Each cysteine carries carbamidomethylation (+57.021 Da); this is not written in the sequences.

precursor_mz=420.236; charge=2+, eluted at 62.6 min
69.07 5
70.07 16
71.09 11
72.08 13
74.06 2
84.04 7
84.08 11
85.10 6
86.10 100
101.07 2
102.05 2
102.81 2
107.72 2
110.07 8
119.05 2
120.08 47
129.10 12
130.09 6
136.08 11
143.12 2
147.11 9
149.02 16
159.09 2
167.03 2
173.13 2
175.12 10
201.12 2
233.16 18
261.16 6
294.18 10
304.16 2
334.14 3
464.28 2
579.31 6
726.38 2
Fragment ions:
- y1 +K, 147.11
- y2 +F, 294.18
- y4 +AV, 464.28
- y5 +D, 579.31
- y6 +F, 726.38
- b2 +IF, 261.16
- y1-H2O, 129.10
- y1-NH3, 130.09
- a2, 233.16
- int. FDA, 334.14
- imm V, 72.08
- imm K-NH3, 84.08
- imm L/I, 86.10
- imm F, 120.08
Match: IFDAVFK
Chance of being right: 99%
Also possible: none found
Modifications: none | Chemical formula: C42H62N8O10 | Theoretical neutral mass: 838.4589 Da | Matched intensity: 68% | Bond coverage: 5 of 6 | Protein match: Exportin-1 (100113768, A0A7M7HDB8) | Protein's organism: Nasonia vitripennis | Neutral mass: 838.457 Da

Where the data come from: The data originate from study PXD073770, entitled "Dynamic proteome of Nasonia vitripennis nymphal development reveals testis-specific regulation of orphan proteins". The sample under study is from Nasonia vitripennis. Protease: trypsin. Data were collected on Q Exactive HF.